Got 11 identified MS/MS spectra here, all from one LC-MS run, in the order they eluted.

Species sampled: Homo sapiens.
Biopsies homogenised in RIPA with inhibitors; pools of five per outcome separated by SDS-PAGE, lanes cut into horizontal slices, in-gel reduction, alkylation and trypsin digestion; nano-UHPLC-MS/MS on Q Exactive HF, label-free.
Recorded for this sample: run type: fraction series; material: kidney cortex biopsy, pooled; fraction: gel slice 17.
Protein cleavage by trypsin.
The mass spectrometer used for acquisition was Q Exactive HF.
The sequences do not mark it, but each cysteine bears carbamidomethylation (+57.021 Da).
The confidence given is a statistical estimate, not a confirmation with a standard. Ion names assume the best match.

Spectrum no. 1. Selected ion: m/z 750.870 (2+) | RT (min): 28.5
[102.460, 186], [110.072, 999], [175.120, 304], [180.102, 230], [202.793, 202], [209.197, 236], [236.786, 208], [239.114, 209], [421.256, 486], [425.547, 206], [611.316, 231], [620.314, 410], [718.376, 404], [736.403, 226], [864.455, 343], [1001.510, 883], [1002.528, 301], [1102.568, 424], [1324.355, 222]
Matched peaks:
110.072 → imm H
175.120 → y1
239.114 → internal HT
421.256 → y3
611.316 → y10-H2O^2
620.314 → y10^2
718.376 → y6-H2O
736.403 → y6
864.455 → y7
1001.510 → y8
1102.568 → y9
Interpretation: LM[Oxidation]HTHQTVDFVR isolated at M+1
Probability: 0.99
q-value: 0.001; Protein's organism: Homo sapiens

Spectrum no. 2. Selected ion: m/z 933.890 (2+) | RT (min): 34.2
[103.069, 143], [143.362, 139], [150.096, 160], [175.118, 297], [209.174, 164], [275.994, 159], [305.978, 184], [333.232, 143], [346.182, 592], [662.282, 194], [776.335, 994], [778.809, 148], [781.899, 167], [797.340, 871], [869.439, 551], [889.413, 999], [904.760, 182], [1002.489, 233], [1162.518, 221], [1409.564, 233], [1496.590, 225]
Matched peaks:
175.118 → y1
346.182 → y3
662.282 → y6
776.335 → y7
797.340 → y14^2
889.413 → y8
1002.489 → y9
1162.518 → y10
1409.564 → y12
Interpretation: GDTPSSCCIINNSN[Deamidated]GNR
Probability: 0.95
Protein's organism: Homo sapiens

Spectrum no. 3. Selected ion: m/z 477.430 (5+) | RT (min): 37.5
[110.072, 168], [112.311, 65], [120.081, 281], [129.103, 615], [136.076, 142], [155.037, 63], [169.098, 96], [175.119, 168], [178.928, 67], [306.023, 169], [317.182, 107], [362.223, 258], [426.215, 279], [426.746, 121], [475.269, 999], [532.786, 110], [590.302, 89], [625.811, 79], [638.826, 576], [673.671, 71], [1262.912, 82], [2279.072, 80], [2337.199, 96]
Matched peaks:
110.072 → imm H
175.119 → y1
317.182 → y8^3
362.223 → y6^2
426.215 → y11^3
426.746 → y7^2
475.269 → y8^2
532.786 → y9^2
590.302 → y10^2
638.826 → y11^2
Interpretation: VNQDMCMKVPDDPEHLAARR isolated at M+1
Probability: 0.85
Runners-up: VN[Deamidated]QDMCMKVPDDPEHLAARR (0.05)
The extra dalton could be deamidation or an isotope peak.
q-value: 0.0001; Protein's organism: Homo sapiens

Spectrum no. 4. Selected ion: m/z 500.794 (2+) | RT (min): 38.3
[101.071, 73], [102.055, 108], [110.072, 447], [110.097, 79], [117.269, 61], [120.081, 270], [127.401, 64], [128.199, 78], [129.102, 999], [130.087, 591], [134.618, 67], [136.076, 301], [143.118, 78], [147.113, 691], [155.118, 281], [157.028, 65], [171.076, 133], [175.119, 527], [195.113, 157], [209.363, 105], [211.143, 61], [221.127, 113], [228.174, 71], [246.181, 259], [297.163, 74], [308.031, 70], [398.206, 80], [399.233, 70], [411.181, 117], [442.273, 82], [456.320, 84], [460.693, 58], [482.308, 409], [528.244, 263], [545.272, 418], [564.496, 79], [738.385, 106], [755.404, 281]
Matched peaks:
101.071 → imm Q
120.081 → imm F
129.102 → y1-H2O
130.087 → y1-NH3
147.113 → y1
155.118 → b1
211.143 → internal PL
246.181 → y2
398.206 → b3
456.320 → y4
528.244 → b4-NH3
545.272 → b4
738.385 → b6-NH3
755.404 → b6
Interpretation: [Delta:H(2)C(2)]-KQDFPLVK
Probability: 0.90
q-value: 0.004; Protein's organism: Homo sapiens

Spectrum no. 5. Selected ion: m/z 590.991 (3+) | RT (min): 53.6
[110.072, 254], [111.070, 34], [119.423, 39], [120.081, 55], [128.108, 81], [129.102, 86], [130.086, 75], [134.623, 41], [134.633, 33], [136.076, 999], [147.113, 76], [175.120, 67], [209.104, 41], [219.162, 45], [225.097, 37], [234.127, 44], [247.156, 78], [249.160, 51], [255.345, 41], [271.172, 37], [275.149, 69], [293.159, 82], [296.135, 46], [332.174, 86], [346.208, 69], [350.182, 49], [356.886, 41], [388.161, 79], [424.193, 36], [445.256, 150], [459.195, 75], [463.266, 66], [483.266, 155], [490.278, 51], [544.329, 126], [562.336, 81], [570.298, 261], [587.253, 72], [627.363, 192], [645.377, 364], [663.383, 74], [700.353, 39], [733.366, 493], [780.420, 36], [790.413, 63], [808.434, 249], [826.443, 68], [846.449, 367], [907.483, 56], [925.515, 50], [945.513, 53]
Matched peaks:
110.072 → imm H
128.108 → a1
129.102 → y1-H2O
130.086 → y1-NH3
136.076 → imm Y
147.113 → y1
209.104 → internal HA
225.097 → internal SH
275.149 → b2-H2O
293.159 → b2
296.135 → internal SHA
332.174 → b3-H2O
346.208 → y3
350.182 → b3
388.161 → internal YSH
424.193 → internal SHAQ
445.256 → b4-H2O
459.195 → internal YSHA
463.266 → b4
483.266 → y4
544.329 → b5-H2O
562.336 → b5
570.298 → y5
645.377 → b6-H2O
663.383 → b6
733.366 → y6
808.434 → y14^2
826.443 → b7
846.449 → y7
925.515 → b8
945.513 → y8
Interpretation: [Acetyl]-LHGLVTYVIYSHAQK
Probability: 0.85
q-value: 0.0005; Protein's organism: Homo sapiens

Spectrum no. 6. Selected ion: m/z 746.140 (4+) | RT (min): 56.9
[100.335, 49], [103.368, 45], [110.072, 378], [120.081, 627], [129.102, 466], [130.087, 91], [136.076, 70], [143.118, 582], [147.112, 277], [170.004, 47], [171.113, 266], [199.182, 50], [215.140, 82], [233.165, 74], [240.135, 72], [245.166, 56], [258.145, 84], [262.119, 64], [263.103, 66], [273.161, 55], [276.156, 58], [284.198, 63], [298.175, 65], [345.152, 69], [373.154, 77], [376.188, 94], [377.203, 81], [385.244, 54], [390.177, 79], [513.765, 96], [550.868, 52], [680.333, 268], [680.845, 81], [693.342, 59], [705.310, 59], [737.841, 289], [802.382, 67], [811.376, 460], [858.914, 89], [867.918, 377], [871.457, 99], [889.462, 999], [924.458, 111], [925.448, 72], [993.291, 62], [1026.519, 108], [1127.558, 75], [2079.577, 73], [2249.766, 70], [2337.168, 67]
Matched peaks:
110.072 → imm H
120.081 → imm F
129.102 → y1-H2O
130.087 → y1-NH3
143.118 → a2
147.112 → y1
171.113 → b2
215.140 → internal LT
258.145 → y2-H2O
262.119 → internal NF
263.103 → internal FD
276.156 → y2
284.198 → b3
298.175 → internal PVT
376.188 → internal LFD
377.203 → y3
385.244 → b4
390.177 → internal QNF
513.765 → y9^2
680.333 → y12^2
693.342 → y6
737.841 → y13^2
802.382 → y14-H2O^2
811.376 → y14^2
858.914 → y15-H2O^2
867.918 → y15^2
871.457 → y8-H2O
889.462 → y8
924.458 → y16^2
1026.519 → y9
1127.558 → y10
Interpretation: GILTTEKQNFLLFDMTTHPVTNTTEK isolated at M+2
Probability: 0.90
Runners-up: GILTTEKQN[Deamidated]FLLFDMTTHPVTNTTEK isolated at M+1 (0.05)
The extra dalton could be deamidation or an isotope peak.
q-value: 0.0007; Protein's organism: Homo sapiens

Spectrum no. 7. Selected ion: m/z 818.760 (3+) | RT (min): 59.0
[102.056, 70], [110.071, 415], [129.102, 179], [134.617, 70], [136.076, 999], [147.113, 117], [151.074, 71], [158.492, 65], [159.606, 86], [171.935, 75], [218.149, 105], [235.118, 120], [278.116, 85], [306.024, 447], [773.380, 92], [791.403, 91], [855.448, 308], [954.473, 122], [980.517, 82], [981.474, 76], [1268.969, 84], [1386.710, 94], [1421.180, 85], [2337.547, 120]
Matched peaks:
102.056 → imm E
110.071 → imm H
129.102 → y1-H2O
136.076 → imm Y
147.113 → y1
218.149 → y2
235.118 → b2
278.116 → internal YN
791.403 → b7
954.473 → b8
1386.710 → y12
Interpretation: HPVSLEQYLMEGSYNKVFLAK isolated at M+1
Probability: 0.90
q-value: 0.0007; Protein's organism: Homo sapiens

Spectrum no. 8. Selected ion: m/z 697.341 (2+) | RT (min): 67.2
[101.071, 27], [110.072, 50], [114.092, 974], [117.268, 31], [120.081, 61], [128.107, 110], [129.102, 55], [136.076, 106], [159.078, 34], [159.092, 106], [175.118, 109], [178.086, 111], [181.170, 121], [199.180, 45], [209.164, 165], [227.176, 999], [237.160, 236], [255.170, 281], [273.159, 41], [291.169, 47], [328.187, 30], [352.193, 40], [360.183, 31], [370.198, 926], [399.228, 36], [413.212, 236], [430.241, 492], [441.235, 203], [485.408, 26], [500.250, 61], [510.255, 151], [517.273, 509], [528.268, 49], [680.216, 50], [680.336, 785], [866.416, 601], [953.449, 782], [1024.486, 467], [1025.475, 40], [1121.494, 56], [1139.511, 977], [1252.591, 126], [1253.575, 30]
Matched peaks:
114.092 → a1
136.076 → imm Y
159.078 → internal AS
159.092 → imm W
175.118 → y1
227.176 → a2
237.160 → b2-H2O
255.170 → b2
370.198 → b3
413.212 → y4-NH3
430.241 → y4
441.235 → b4
500.250 → y5-NH3
510.255 → b5-H2O
517.273 → y5
528.268 → b5
680.336 → y6
866.416 → y7
953.449 → y8
1024.486 → y9
1121.494 → y10-H2O
1139.511 → y10
1252.591 → y11
Interpretation: [Acetyl]-VLDASWYSPGTR
Probability: 0.85
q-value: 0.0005; Protein's organism: Homo sapiens

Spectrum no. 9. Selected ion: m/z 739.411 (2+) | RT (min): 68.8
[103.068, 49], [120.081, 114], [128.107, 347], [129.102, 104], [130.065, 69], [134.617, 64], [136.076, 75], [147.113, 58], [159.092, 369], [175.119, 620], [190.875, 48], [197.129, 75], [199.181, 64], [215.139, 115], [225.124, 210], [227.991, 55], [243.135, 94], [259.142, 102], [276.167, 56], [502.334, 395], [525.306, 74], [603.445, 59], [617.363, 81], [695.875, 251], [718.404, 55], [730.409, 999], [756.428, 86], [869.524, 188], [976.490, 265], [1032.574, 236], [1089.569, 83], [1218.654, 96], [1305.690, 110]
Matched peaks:
128.107 → a1
136.076 → imm Y
159.092 → imm W
175.119 → y1
215.139 → a2
225.124 → b2-H2O
243.135 → b2
259.142 → y2-NH3
276.167 → y2
502.334 → y4
525.306 → y8^2
617.363 → y5
730.409 → parent-H2O^2
869.524 → y7-NH3
976.490 → b7
1032.574 → y8-NH3
1089.569 → b8
1218.654 → y9-NH3
1305.690 → y10-NH3
Interpretation: [Acetyl]-ISWYLRDIITR
Probability: 0.90
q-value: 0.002; Protein's organism: Homo sapiens

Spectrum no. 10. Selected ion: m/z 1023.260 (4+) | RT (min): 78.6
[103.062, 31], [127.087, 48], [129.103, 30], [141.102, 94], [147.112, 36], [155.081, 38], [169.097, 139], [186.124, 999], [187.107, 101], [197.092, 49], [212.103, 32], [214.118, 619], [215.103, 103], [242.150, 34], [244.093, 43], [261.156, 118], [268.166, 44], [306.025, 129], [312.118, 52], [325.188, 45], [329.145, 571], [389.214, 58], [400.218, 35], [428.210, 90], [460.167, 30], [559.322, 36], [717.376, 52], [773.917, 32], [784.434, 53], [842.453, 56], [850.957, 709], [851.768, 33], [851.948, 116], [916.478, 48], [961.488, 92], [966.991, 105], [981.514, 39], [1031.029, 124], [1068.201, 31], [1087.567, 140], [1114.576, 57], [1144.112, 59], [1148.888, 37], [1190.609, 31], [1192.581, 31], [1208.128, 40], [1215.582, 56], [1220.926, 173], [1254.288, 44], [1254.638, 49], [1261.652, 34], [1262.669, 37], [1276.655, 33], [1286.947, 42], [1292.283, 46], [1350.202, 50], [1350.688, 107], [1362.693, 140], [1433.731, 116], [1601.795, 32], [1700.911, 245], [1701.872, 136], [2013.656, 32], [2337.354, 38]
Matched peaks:
127.087 → internal PG-CO
129.103 → y1-H2O
147.112 → y1
155.081 → internal PG
186.124 → a2
187.107 → y2-NH3
197.092 → b2-NH3
214.118 → b2
215.103 → internal VD
242.150 → internal QI
244.093 → internal EN
261.156 → y3
268.166 → internal PGI
312.118 → b3-NH3
329.145 → b3
389.214 → y4
400.218 → a4
428.210 → b4
460.167 → internal SENE
559.322 → y6
717.376 → y14^2
773.917 → y15^2
784.434 → y8
842.453 → y17-NH3^2
850.957 → y17^2
916.478 → y18^2
966.991 → y19^2
1031.029 → y20^2
1087.567 → y21^2
1114.576 → y11
1144.112 → y22^2
1148.888 → y31^3
1208.128 → y23^2
1220.926 → y33^3
1261.652 → y12
1276.655 → y24^2
1292.283 → y35^3
1350.202 → y25^2
1362.693 → y13
1433.731 → y14
1700.911 → y17
Interpretation: NVDVSENEMEEIFHQILQTMPGIATFSSRPQAVQGGK isolated at M+2
Probability: 0.90
Runners-up: NVDVSEN[Deamidated]EMEEIFHQILQTMPGIATFSSRPQAVQGGK isolated at M+1 (0.10)
The extra dalton could be deamidation or an isotope peak.
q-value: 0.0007; Protein's organism: Homo sapiens

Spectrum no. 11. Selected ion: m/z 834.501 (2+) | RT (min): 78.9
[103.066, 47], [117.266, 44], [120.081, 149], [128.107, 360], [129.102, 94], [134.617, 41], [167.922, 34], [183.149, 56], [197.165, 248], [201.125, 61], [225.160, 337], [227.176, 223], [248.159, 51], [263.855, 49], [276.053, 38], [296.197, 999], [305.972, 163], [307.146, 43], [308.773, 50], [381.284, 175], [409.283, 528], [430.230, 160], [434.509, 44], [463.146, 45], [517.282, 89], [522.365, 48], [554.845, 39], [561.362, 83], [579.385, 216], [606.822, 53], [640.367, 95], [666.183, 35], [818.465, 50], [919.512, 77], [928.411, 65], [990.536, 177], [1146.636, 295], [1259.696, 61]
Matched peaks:
129.102 → y1-H2O
197.165 → a2
201.125 → internal VT
225.160 → b2
227.176 → internal LI
248.159 → y2
296.197 → b3
381.284 → a4
409.283 → b4
522.365 → b5
561.362 → y5
579.385 → b6
818.465 → y8
919.512 → y9
990.536 → y10
1146.636 → y12
Interpretation: [Delta:H(2)C(2)]-VVALIGVATAADTLVTK
Probability: 0.90
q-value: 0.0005; Protein's organism: Homo sapiens